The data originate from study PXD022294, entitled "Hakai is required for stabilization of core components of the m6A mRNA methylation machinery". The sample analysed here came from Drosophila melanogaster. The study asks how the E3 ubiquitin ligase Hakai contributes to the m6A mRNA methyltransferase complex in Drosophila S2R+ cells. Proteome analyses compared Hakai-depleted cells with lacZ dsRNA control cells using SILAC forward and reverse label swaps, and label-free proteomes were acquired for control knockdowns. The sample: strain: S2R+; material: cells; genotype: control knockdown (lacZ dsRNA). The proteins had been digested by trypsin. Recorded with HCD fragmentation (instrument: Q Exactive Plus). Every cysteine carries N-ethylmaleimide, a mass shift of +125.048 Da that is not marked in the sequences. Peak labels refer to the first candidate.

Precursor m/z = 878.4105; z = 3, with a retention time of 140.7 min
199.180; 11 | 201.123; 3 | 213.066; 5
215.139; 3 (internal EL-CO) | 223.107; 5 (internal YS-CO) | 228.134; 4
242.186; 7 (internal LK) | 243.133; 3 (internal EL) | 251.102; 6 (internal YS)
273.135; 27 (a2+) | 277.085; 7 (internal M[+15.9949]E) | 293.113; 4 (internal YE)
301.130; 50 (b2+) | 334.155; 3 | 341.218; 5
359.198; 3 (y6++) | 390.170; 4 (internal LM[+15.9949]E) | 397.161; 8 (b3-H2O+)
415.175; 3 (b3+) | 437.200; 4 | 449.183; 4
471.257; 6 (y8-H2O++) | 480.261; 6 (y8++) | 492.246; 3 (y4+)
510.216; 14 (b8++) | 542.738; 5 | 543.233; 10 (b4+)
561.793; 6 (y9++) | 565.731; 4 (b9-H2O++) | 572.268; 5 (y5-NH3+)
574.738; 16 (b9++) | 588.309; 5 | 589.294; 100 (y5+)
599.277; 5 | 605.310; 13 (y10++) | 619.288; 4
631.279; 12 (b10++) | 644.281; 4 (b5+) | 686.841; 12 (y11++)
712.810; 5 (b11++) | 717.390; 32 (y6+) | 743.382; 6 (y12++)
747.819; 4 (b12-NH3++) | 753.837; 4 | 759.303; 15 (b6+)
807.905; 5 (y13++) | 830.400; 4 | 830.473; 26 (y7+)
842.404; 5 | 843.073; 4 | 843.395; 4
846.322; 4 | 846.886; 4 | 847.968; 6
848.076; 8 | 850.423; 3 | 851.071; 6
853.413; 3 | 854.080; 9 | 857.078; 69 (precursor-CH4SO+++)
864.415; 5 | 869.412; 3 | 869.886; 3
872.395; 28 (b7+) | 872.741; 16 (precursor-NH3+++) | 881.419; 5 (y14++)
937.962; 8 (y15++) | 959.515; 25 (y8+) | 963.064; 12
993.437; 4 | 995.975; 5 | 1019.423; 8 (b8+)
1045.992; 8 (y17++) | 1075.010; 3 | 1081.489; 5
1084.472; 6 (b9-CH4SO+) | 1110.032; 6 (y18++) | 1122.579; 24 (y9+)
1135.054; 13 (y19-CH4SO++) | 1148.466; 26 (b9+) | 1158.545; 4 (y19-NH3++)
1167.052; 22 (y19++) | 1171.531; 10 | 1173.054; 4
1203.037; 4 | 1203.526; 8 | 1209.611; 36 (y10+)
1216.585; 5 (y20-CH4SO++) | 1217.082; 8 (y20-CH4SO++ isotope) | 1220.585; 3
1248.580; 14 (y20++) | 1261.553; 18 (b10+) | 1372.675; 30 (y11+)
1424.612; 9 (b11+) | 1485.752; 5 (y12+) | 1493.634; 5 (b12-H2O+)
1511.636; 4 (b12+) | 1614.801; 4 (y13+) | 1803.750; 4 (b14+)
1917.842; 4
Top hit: HYNQTDLM[+15.9949]ELYSYELKPSTER [firm]
Mods: oxidation on M8
Elemental formula: C115H173N29O40S
Error: -0.7 ppm
From protein: Transcriptional regulator ATRX homolog (XNP, Q9GQN5)
Location: 1078-1098
Neutral mass: 2632.210 Da
Order not shown by the fragments: S18-R21